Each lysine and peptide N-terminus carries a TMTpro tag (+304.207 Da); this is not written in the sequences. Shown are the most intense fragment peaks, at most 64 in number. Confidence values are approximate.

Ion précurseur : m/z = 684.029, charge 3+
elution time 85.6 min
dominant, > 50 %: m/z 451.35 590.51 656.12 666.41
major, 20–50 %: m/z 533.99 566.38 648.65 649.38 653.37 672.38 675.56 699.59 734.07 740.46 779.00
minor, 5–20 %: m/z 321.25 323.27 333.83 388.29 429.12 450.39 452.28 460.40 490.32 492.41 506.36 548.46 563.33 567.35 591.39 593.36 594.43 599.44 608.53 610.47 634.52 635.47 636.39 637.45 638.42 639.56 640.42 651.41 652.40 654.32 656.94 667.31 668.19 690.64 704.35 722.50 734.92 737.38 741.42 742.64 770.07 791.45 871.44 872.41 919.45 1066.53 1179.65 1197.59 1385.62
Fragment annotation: 451.35 = y1, 452.28 = y1+i, 533.99 = b6^2, 548.46 = y2-H2O, 566.38 = y2, 567.35 = y2+i, 590.51 = b7^2, 634.52 = a3, 635.47 = y3-H2O, 653.37 = y3, 654.32 = y3+i, 656.12 = b8^2, 690.64 = b9-H2O^2, 699.59 = b9^2, 722.50 = y4-H2O, 734.07 = b10-H2O^2, 740.46 = y4, 741.42 = y4+i, 791.45 = b4, 871.44 = y5, 872.41 = y5+i, 919.45 = b5, 1066.53 = b6, 1179.65 = b7
Sequence: EDLEQFLMSSDK
How sure: 0.99
Could also be: n/a
Modified residues: only the fixed ones; Chemical formula: C77[13C]14H146N16[15N]4O30S; Monoisotopic mass: 2049.0586 Da; Explained intensity: 57%; Cleavages seen: 8 of 11; Protein's organism: Drosophila melanogaster; Observed mass: 2049.065 Da; Residues the ladder does not order: E1-E4

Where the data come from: Source species: Drosophila melanogaster. Streptavidin pull-down of biotinylated proteins from larval brains, on-bead LysC/trypsin digestion, TMTpro labelling, high-pH reversed-phase fractionation; nanoLC C18 on Orbitrap Fusion Lumos, data-dependent SPS-MS3 reporter quantitation. Sample conditions: material: larval brain; extract: streptavidin pull-down of biotinylated proteins. The sample was digested using trypsin. Recorded with CID fragmentation (instrument: Orbitrap Fusion Lumos). Fragment masses are of low resolution, good to about 0.5 m/z.